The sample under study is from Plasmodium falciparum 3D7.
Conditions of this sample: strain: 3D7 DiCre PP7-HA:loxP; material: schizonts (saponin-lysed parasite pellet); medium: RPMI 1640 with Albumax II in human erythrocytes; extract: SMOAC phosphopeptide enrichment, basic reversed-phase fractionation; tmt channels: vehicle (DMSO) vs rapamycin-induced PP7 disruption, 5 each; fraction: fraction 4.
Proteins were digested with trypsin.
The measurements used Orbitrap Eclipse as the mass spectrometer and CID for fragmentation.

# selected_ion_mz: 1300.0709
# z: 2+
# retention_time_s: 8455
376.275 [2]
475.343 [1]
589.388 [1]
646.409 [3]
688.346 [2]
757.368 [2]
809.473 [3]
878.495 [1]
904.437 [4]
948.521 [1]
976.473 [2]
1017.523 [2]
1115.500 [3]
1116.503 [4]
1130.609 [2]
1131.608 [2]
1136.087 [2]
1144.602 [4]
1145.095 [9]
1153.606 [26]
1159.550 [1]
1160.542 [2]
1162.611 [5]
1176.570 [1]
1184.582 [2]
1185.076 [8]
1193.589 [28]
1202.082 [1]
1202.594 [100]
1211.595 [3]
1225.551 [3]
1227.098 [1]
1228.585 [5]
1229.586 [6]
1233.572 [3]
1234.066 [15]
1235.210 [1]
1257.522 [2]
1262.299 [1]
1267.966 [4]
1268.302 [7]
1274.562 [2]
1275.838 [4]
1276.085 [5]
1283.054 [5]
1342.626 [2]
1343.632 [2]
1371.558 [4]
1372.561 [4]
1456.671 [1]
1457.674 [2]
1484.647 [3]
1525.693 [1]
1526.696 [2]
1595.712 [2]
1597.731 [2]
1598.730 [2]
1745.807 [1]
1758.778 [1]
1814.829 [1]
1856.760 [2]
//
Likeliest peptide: [TMT6plex]-TENNS[Phospho]FLLNNS[Phospho]S[Phospho]YGNVK[TMT6plex], probability 0.85 / anything else, probability 0.15
Calculated monoisotopic mass: 2598.1211 Da | Precursor mass error: +2.4 ppm | Intensity explained: 22% | Bonds covered: 12 of 16 | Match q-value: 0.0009 | Organism: Plasmodium falciparum | Neutral mass: 2598.127 Da
Peaks accounted for: 1229.586 is b_8 isotope | 1228.585 is b_8 | 1372.561 is y_9 isotope | 904.437 is b_6-H3PO4 | 1371.558 is y_9 | 1116.503 is b_7 isotope | 1115.500 is b_7 | 646.409 is y_4 | 809.473 is y_5 | 1484.647 is y_10 | 1526.696 is b_11-H3PO4 isotope | 1598.730 is y_11 isotope | 376.275 is y_1 | 1343.632 is b_9 isotope | 1131.608 is b_8-H3PO4 isotope | 1457.674 is b_10 isotope | 757.368 is b_5-H3PO4 | 1342.626 is b_9 | 1130.609 is b_8-H3PO4 | 1017.523 is b_7-H3PO4 | 1597.731 is y_11 | 976.473 is y_6 | 688.346 is b_4 | 1257.522 is y_8 | 1525.693 is b_11-H3PO4 | 1456.671 is b_10 | 589.388 is y_3 | 878.495 is y_6-H3PO4 | 475.343 is y_2